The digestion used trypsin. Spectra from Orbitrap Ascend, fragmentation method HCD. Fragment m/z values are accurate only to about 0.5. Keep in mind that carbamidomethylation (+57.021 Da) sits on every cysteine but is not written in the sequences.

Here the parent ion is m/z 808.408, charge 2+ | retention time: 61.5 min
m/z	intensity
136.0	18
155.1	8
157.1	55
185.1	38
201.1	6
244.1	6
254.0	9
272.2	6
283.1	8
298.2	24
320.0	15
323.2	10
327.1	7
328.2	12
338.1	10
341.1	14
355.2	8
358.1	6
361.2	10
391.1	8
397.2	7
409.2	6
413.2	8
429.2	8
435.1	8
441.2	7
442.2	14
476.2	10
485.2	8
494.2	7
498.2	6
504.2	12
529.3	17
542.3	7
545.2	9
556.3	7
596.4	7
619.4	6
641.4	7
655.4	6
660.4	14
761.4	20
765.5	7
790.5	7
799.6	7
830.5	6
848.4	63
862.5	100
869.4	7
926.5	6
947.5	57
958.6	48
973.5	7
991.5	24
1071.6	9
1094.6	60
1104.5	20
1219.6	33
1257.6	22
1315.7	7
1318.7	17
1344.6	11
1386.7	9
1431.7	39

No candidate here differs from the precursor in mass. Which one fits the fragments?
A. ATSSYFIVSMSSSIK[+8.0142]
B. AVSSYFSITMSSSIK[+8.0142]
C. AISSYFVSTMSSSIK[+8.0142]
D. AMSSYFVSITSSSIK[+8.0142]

C, peptide AISSYFVSTMSSSIK[+8.0142]. b and y ion matches: 6 for A, 7 for B, 14 for C and 5 for D.

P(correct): 99%
What each peak is: 848.4 = y8 | 1094.6 = y10 | 947.5 = y9 | 157.1 = a2 | 1431.7 = y13 | 185.1 = b2 | 1257.6 = y11 | 761.4 = y7 | 136.0 = immonium Y | 529.3 = y5 | 341.1 = b4-H2O | 660.4 = y6 | 442.2 = y4 | 504.2 = b5-H2O | 1344.6 = y12 | 254.0 = b3-H2O | 155.1 = y1 | 355.2 = y3 | 641.4 = a6 | 494.2 = a5 | 799.6 = p-H2O^2 | 830.5 = y8-H2O | 272.2 = b3 | 244.1 = a3